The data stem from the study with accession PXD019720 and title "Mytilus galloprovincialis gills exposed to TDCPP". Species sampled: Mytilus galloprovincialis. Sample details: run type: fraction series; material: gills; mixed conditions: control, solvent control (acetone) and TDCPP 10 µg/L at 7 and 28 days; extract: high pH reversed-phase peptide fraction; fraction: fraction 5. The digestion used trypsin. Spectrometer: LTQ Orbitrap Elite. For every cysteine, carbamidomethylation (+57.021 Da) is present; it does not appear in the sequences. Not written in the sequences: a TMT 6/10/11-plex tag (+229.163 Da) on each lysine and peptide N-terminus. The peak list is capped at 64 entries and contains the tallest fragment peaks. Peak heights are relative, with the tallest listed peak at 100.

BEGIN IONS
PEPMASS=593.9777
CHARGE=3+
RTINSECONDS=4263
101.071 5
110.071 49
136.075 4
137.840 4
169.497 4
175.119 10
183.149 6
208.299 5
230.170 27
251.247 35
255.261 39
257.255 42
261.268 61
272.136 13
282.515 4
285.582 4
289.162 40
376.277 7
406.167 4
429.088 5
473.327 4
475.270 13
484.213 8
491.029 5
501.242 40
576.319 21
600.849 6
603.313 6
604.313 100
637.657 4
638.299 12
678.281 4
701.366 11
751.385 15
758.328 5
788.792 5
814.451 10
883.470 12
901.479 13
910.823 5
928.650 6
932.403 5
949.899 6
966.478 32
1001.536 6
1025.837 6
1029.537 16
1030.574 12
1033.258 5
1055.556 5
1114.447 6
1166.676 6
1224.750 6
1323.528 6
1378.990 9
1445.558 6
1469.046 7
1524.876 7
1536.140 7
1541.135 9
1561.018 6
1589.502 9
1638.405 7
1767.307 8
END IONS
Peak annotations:
y1: 175.12
y2: 289.16
y4: 501.24
y5: 638.30
y6: 751.39
y8: 966.48
b3: 475.27
b4: 604.31
b5: 701.37
b6: 814.45
b7: 901.48
b8: 1029.54
y2-NH3: 272.14
y4-NH3: 484.21
b7-H2O: 883.47
a4: 576.32
immonium Q: 101.07
immonium H: 110.07
cleaved tag: 230.17
Interpretation: STGEPLSQLHPDNR, 0.99
Mods: only the fixed ones | Formula: C72[13C]4H123N22[15N]O26 | Calculated mass: 1778.9114 Da | Intensity explained: 51% | Observed mass: 1778.911 Da | Residues the ladder does not order: S1-G3, P11-D12